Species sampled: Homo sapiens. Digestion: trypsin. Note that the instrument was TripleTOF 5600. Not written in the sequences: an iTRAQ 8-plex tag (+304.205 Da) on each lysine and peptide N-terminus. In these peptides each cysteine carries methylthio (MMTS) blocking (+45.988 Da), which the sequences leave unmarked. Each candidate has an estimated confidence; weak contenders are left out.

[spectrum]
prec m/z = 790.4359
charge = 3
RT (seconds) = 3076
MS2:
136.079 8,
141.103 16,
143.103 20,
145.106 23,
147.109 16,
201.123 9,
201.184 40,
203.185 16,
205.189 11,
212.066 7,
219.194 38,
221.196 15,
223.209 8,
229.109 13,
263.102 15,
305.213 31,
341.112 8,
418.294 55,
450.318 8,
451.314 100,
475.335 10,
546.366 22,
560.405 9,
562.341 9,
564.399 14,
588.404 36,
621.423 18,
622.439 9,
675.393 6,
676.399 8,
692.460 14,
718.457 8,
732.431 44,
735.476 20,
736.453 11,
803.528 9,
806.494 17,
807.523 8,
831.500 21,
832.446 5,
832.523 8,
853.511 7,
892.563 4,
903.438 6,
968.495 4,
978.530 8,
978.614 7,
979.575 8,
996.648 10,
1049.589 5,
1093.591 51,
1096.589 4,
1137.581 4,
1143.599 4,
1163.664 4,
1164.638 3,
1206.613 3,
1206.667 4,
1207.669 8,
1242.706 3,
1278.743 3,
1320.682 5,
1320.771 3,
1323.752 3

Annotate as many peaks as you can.
y1 +K 451.314; y2 +I 564.399; y3 +G 621.423; y4 +N 735.476; y5 +A 806.494; y7 +NE 1049.589; b1 +I 418.294; b3 +QE 675.393; b4 +G 732.431; b5 +V 831.500; b7 +FD 1093.591; b8 +I 1206.667; tag ion 305.213

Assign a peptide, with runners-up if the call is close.
IQEGVFDINNEANGIK
Confidence: 0.99

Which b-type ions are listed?
b1, b3, b4, b5, b7 and b8.

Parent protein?
Ras-related protein Rab-2A (RAB2A, P61019), residues 171 to 186.

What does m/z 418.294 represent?
The identity of the m/z 418.294 peak is b1: the first residue (I), charge 1+.